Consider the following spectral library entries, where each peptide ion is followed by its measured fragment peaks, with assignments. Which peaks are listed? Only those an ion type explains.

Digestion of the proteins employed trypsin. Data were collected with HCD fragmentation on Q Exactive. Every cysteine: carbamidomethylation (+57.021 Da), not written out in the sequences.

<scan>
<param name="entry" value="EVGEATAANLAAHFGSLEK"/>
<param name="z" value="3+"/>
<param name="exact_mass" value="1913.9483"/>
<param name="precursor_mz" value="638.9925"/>
<mz_values>120.0809 129.1022 130.0864 145.0969 147.1130 159.0760 173.0914 186.0873 187.0711 201.1230 211.1077 229.1172 257.1237 258.1076 258.1441 397.1726 533.2927 629.3242 664.8483 680.3588 715.3797 817.4157 888.4604 959.4932 1072.5792 1186.6262 1257.6451</mz_values>
<intensity_values>13 56 11 10 14 10 16 11 68 100 24 14 9 23 8 11 12 13 13 26 12 22 24 36 11 14 10</intensity_values>
<annotation>"immonium F" "y1-H2O" "y1-NH3" "internal AT-CO" "y1" "internal GE-CO" "internal AT" "internal AN" "internal GE" "a2" "b2-H2O" "b2" "internal AAN" "internal GEA" "a3" "b4-H2O" "y5" "y12 2+" "y13 2+" "y6" "y14 2+" "y7" "y8" "y9" "y10" "y11" "y12"</annotation>
</scan>
P(correct): 0.90
Lower-ranked matches: EVGEATAANLAAHFGTLDK (prob. 0.10)